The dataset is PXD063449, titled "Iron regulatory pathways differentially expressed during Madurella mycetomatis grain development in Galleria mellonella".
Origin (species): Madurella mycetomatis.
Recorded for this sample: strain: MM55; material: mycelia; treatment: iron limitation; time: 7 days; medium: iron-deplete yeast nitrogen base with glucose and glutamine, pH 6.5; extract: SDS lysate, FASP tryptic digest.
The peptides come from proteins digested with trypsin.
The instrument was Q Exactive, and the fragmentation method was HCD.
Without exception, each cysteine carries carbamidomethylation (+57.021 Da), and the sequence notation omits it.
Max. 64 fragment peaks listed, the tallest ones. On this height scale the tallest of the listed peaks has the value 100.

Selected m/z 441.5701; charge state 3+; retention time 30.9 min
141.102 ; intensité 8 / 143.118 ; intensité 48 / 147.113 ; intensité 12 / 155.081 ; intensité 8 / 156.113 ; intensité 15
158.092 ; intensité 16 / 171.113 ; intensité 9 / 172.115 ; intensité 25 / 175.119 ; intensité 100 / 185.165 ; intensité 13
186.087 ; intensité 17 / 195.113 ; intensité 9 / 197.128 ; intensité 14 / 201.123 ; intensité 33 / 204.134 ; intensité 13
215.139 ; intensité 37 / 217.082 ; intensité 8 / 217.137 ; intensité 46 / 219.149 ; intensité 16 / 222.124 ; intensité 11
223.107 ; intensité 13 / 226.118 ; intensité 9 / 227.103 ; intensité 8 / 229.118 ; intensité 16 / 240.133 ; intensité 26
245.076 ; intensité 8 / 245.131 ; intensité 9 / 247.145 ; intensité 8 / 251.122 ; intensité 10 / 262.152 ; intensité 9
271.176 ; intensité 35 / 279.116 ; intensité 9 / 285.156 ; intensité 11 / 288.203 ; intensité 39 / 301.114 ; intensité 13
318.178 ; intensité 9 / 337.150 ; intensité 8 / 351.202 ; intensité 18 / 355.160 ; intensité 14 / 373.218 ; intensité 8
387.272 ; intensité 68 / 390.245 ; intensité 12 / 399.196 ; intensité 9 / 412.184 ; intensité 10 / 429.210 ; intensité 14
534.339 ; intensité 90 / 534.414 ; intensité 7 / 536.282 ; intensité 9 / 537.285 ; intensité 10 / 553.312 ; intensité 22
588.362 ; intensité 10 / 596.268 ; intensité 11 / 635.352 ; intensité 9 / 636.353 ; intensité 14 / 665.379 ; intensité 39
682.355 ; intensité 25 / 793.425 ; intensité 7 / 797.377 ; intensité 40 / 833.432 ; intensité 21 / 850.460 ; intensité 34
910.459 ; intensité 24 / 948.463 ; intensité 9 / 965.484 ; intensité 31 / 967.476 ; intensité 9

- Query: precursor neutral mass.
  1321.688 Da, which is the difference m/z − 1.00728 multiplied by 3.

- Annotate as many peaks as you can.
  * 175.119 = y_1+
* 262.152 = y_2+
* 390.245 = y_3+
* 553.312 = y_4+
* 682.355 = y_5+
* 797.377 = y_6+
* 399.196 = y_6++
* 910.459 = y_7+
* 171.113 = b_2+
* 158.092 = y_1-NH3+
* 373.218 = y_3-NH3+
* 536.282 = y_4-NH3+
* 143.118 = a_2+

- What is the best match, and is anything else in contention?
  AVELLDEYKSR (99%)

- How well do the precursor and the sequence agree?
  The expected m/z is 441.5699, making the error +0.5 ppm.

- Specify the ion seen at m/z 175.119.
  The annotation at m/z 175.119 is y_1+, which stands for the last residue (R), charge 1+.

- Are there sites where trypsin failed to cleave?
  1; cleavage was missed after K9.

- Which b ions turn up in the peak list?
  b2.